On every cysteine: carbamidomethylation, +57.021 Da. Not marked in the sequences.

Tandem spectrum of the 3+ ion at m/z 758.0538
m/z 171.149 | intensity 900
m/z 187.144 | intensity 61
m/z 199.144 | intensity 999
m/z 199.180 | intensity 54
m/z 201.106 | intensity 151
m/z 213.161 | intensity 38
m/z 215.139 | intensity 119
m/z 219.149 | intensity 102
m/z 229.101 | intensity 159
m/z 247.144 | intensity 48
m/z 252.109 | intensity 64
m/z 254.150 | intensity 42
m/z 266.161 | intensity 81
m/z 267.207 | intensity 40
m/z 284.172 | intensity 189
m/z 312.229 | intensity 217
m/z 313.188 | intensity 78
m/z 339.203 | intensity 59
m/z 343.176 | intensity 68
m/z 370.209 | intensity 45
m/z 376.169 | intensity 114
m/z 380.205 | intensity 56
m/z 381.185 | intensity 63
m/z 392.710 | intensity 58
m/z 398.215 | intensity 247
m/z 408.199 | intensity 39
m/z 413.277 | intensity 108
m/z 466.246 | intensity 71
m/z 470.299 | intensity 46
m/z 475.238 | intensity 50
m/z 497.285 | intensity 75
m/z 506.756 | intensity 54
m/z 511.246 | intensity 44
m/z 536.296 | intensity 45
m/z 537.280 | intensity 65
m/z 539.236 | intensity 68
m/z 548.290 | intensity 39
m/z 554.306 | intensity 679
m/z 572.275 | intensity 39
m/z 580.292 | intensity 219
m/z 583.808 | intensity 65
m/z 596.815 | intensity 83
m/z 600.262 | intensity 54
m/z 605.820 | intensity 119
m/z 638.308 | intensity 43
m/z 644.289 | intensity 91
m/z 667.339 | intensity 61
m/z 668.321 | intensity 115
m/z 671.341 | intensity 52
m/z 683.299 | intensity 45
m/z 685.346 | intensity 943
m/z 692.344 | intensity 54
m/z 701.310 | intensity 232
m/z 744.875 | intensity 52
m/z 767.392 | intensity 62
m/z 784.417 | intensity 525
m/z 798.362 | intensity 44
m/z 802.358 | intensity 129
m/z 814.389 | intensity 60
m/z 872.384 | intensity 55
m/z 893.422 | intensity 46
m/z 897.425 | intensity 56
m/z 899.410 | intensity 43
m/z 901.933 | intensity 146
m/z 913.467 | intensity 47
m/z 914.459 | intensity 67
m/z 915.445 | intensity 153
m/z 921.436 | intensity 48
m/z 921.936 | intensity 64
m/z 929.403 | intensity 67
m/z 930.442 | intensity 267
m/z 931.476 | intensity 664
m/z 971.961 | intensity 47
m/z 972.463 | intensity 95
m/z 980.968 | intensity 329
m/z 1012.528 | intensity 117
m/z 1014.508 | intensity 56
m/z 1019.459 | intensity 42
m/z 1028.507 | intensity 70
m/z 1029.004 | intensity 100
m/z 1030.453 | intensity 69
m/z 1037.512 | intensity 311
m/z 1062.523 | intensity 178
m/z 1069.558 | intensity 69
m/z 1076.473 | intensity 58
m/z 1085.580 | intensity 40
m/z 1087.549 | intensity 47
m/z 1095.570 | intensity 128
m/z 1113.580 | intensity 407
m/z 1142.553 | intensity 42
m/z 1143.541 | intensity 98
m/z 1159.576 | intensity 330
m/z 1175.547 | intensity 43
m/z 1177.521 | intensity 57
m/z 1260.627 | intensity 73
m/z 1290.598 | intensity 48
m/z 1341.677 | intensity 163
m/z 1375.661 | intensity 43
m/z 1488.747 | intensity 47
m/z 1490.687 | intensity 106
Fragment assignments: y2 = 284.172, y3 = 398.215, y4 = 497.285, y5 = 554.306, y6 = 685.346, y6(2+) = 343.176, y7 = 784.417, y7(2+) = 392.710, y8 = 931.476, y8(2+) = 466.246, y9 = 1062.523, y10 = 1159.576, y10(2+) = 580.292, y11 = 1260.627, y12 = 1375.661, y13 = 1490.687, y16(2+) = 901.933, y17(2+) = 930.442, y18(2+) = 980.968, y19(2+) = 1037.512, b2 = 199.144, b3 = 312.229, b4 = 413.277, b5 = 470.299, b10 = 1012.528, b11 = 1113.580, b12(2+) = 605.820, b13 = 1341.677, b13(2+) = 671.341, b14 = 1488.747, b14(2+) = 744.875, y2-H2O = 266.161, y3-H2O = 380.205, y3-NH3 = 381.185, y5-NH3 = 537.280, y6-NH3 = 668.321, y7-NH3 = 767.392, y8-NH3 = 914.459, y10-NH3 = 1142.553, y16-NH3(2+) = 893.422, y17-H2O(2+) = 921.436, y17-NH3(2+) = 921.936, y18-H2O(2+) = 971.961, y18-NH3(2+) = 972.463, y19-H2O(2+) = 1028.507, y19-NH3(2+) = 1029.004, b11-H2O = 1095.570, b11-H2O(2+) = 548.290, b12-H2O(2+) = 596.815, a2 = 171.149, a11 = 1085.580, int(LT-CO) = 187.144, int(PM-CO) = 201.106, int(VL) = 213.161, int(LT) = 215.139, int(FV-CO) = 219.149, int(PM) = 229.101, int(FV) = 247.144, int(NH) = 252.109, int(PSK) = 313.188, int(GPSK) = 370.209, int(PMF) = 376.169, int(GVNH) = 408.199, int(PMFV) = 475.238, int(PSKDDT) = 644.289
Peptide call: VVLTGPSKDDTPMFVMGVNHK - 0.99
PTMs: none
Chemical formula: C100H162N26O30S2
Theoretical neutral mass: 2271.1392 Da
Explained intensity: 83%
Bonds covered: 16 of 20
Protein: Glyceraldehyde-3-phosphate dehydrogenase (gapA, A0A6L9JG18)
Species: Photorhabdus laumondii
Observed mass: 2271.140 Da

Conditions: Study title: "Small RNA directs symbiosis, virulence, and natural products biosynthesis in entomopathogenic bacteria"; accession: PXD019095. Sample: Photorhabdus laumondii. The protease used was trypsin. The experiment used Q Exactive as its mass spectrometer.